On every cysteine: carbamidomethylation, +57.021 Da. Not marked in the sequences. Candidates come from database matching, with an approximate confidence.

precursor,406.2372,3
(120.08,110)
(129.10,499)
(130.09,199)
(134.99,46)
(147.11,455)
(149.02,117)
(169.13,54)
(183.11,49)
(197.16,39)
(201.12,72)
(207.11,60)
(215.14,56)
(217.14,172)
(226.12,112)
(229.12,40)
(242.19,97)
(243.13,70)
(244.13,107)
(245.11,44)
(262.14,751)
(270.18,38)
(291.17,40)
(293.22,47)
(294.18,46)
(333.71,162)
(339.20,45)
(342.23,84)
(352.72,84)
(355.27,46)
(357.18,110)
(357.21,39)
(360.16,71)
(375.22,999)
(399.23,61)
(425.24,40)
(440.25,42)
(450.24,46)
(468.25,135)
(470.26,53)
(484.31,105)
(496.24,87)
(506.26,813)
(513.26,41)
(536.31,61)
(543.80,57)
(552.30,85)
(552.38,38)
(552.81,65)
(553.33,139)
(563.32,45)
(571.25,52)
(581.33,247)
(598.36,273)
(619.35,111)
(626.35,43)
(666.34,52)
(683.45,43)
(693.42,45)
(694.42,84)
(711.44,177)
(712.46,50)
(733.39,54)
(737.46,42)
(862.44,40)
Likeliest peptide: IKLENLMLDK (prob. 50%) / LKLENLMLDK (prob. 50%)
The sequence fits with Ile and with Leu.
Measured neutral mass: 1215.690 Da
Peak identities under the best match: 147.11 y1; 262.14 y2; 375.22 y3; 506.26 y4; 619.35 y5; 733.39 y6; 862.44 y7; 242.19 b2; 355.27 b3; 484.31 b4; 598.36 b5; 711.44 b6; 129.10 y1-H2O; 130.09 y1-NH3; 244.13 y2-H2O; 245.11 y2-NH3; 357.21 y3-H2O; 543.80 y9-NH3^2+; 169.13 b3-H2O^2+; 581.33 b5-NH3; 291.17 b5-NH3^2+; 693.42 b6-H2O; 694.42 b6-NH3; 683.45 a6; 201.12 internal LD-CO; 215.14 internal LE-CO; 229.12 internal LD; 243.13 internal LE; 357.18 internal LEN; 360.16 internal MLD; 470.26 internal LENL

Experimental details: Organism(s): Homo sapiens. Fragmentation type: HCD.